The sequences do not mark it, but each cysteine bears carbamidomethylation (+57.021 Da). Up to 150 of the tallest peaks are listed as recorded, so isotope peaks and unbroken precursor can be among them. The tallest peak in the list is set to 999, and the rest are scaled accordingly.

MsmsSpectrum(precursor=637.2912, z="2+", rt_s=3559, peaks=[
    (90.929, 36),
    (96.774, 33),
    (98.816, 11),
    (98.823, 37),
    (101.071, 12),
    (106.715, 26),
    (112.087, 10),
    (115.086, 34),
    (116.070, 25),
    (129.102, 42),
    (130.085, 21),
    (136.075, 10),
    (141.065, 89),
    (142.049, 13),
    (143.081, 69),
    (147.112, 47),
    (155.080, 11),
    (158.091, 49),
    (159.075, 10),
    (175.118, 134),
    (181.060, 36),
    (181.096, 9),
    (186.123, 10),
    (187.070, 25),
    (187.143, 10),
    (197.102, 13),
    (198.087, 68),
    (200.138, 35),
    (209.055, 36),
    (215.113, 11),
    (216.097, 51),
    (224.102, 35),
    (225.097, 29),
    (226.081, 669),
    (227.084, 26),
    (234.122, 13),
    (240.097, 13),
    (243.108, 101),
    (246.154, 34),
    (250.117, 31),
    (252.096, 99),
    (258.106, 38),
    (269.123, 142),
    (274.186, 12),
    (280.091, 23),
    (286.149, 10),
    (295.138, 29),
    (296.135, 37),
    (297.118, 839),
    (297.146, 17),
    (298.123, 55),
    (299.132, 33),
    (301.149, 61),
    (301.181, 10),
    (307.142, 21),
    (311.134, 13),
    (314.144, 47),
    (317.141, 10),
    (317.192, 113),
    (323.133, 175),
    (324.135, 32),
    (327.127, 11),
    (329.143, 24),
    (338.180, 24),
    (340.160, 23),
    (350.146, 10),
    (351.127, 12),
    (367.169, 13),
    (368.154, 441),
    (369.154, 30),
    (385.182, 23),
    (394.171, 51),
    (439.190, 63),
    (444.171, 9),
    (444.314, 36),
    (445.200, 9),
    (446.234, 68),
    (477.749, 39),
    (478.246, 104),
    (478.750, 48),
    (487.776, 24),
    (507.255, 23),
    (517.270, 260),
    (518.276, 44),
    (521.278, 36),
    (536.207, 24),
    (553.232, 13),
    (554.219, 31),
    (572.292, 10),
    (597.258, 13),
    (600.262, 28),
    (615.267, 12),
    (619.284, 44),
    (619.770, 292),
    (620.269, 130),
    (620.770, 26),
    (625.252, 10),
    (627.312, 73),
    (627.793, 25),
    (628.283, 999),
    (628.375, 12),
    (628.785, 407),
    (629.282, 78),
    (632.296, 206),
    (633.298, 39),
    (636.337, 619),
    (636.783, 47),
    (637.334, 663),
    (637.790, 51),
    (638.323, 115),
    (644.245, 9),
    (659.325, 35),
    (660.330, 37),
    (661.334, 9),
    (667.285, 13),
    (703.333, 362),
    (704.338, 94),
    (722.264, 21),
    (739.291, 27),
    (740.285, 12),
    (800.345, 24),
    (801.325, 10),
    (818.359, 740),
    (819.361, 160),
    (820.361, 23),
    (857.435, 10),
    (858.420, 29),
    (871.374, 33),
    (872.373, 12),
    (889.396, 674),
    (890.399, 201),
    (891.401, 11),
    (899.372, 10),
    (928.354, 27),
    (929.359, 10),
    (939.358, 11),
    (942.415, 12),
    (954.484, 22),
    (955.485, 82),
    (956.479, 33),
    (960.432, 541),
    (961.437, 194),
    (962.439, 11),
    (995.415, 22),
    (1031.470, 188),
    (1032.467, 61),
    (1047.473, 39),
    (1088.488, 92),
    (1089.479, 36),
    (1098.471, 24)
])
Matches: unidentified

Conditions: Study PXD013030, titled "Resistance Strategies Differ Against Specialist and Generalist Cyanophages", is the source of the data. Experimental condition: organism: Synechococcus; treatment: cyanophage infection. Proteins were subjected to digestion with trypsin. MS instrument: Q Exactive | fragmentation: HCD.